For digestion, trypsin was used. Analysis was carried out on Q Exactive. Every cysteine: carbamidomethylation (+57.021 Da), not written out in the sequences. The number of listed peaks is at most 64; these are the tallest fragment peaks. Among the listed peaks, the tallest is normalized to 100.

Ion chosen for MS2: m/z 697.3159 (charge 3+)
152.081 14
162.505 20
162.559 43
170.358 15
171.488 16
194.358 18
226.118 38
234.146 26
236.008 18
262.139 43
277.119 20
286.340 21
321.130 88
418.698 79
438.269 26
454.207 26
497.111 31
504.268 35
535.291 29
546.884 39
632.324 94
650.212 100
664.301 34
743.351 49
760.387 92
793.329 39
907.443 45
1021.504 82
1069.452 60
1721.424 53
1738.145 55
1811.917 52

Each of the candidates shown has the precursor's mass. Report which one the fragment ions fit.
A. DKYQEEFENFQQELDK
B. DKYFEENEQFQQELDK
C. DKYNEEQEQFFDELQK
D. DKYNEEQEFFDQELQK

A (DKYQEEFENFQQELDK). The b and y ion matches total 9 for A, 5 for B, 1 for C and 2 for D.

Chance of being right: 0.99
Peak identities: y2 262.139, y4 504.268, y5 632.324, y6 760.387, y7 907.443, y8 1021.504, b5 664.301, b6 793.329, b8 1069.452, y6-NH3 743.351, b2-H2O 226.118, internal EF 277.119